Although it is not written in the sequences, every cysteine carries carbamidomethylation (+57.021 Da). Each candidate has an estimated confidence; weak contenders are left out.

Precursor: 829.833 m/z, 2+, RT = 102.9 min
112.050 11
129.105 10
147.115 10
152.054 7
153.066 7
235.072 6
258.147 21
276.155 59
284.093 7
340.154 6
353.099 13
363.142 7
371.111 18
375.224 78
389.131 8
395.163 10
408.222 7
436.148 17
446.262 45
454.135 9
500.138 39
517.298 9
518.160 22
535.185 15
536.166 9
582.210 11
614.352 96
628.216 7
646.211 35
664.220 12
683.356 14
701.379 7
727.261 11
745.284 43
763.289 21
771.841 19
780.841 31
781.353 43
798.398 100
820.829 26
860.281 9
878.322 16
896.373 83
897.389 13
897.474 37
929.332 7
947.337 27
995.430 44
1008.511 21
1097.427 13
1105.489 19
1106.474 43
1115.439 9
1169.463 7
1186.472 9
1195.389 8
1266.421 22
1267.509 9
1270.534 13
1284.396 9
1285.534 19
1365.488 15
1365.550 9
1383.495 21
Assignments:
m/z 147.115: y1
m/z 276.155: y2
m/z 375.224: y3
m/z 446.262: y4
m/z 517.298: y5
m/z 614.352: y6
m/z 781.353: y7
m/z 896.373: y8
m/z 995.430: y9
m/z 1270.534: y11
m/z 389.131: b4
m/z 536.166: b5
m/z 664.220: b6
m/z 763.289: b7
m/z 878.322: b8
m/z 1383.495: b13
m/z 258.147: y2-H2O
m/z 798.398: y8-H3PO4
m/z 897.474: y9-H3PO4
m/z 1105.489: y10-H2O
m/z 1106.474: y10-NH3
m/z 284.093: b3-H2O
m/z 518.160: b5-H2O
m/z 646.211: b6-H2O
m/z 745.284: b7-H2O
m/z 947.337: b9-H3PO4
m/z 1115.439: b11-H3PO4
m/z 1195.389: b11-H2O
m/z 1186.472: b12-H3PO4
m/z 1266.421: b12-H2O
m/z 1285.534: b13-H3PO4
m/z 1365.488: b13-H2O
m/z 780.841: precursor-H3PO4++
m/z 820.829: precursor-H2O++
Best match: EGDSM[Oxidation]QVDS[Phospho]PAAVEK
Probability: 99%
Modified residues: oxidation on M5 and phosphorylation on S9 | Calculated mass: 1657.6542 Da | Precursor neutral mass: 1657.651 Da | Order not shown by the fragments: E1-S4

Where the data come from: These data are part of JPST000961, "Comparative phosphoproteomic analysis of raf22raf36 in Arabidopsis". This sample is of Arabidopsis thaliana origin. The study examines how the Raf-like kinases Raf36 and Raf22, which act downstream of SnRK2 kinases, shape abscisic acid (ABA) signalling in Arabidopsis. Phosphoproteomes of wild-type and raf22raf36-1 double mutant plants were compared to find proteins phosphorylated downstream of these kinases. enzyme=trypsin. Instrument = TripleTOF 5600.